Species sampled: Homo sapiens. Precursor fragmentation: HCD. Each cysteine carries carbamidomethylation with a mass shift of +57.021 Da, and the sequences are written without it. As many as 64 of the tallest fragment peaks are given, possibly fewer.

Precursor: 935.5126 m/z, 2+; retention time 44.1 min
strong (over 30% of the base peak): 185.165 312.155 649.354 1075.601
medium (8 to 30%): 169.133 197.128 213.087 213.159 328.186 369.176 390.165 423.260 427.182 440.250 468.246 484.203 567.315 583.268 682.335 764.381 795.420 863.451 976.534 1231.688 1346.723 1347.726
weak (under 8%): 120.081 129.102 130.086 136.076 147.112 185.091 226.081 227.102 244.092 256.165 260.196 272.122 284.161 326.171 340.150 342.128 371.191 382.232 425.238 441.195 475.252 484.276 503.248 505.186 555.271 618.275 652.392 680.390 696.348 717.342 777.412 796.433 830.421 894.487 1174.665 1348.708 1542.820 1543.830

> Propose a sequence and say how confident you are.
LVDPVDGVVLVDPEYLK
P(correct): 99%

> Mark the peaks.
- y5, 649.354
- internal VDP, 312.155
- y9, 1075.601
- a2, 185.165
- internal PV-CO, 169.133
- y8, 976.534
- y6, 764.381
- internal PVDGV, 468.246
- b2, 213.159
- internal PVDG, 369.176
- internal DPVD, 427.182
- y7, 863.451
- y12 isotope, 1347.726
- y12, 1346.723
- b3, 328.186
- internal PV, 197.128
- internal PEY, 390.165
- y3, 423.260
- y11, 1231.688
- internal PVDGVV, 567.315
- internal DP, 213.087
- b8, 795.420
- internal PEYL, 503.248
- internal PE, 227.102
- internal VDG, 272.122
- y1, 147.112
- y2, 260.196
- y14 isotope, 1543.830
- b9, 894.487
- y14, 1542.820
- internal VDGV, 371.191
- b7, 696.348
- b8-H2O, 777.412
- y10, 1174.665
- b4, 425.238
- internal DPE, 342.128
- internal DP-CO, 185.091
- y1-H2O, 129.102
- y1-NH3, 130.086
- Imm-Y, 136.076
- internal GVV, 256.165
- internal VDPE, 441.195

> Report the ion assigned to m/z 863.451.
At m/z 863.451: y7, corresponding to the last 7 residues (VDPEYLK), charge 1+.

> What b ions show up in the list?
b2, b3, b4, b7, b8 and b9.

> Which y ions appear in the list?
y1, y2, y3, y5, y6, y7, y8, y9, y10, y11, y12 and y14.

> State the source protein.
Beta-arrestin-1 (ARRB1, P49407), residues 33 to 49.